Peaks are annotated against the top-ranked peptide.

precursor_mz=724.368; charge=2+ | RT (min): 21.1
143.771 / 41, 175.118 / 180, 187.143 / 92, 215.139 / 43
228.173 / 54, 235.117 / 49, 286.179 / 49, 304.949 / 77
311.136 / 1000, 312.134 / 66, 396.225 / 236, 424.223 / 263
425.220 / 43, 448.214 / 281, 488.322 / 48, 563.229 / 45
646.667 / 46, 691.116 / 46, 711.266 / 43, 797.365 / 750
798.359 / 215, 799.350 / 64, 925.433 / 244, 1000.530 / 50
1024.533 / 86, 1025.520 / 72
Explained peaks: y1 175.12; y4 448.21; y7 797.37; y8 925.43; y9 1024.53; b3 311.14; b4 424.22; b9 1000.53; a4 396.23; internal VK 228.17
Hits:
1. (pyro)-QAQIVKPHDSGER (0.99)
Molecular formula: C61H98N20O21
Theoretical neutral mass: 1446.7215 Da
Explained intensity: 75%
Backbone bonds with an ion: 6 of 12
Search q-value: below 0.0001
Protein match: Mycocerosate synthase (mas, A0ABD4Q2W2)
Measured neutral mass: 1446.721 Da
Order taken from the database: Q1-Q3, P7-D9, S10-E12

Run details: Material from Mycobacterium tuberculosis was analysed. Sample details: material: cells; medium: Middlebrook 7H9 with OADC; extract: whole-cell lysate, in-gel trypsin digest. Digest: trypsin. Source instrument: Q Exactive.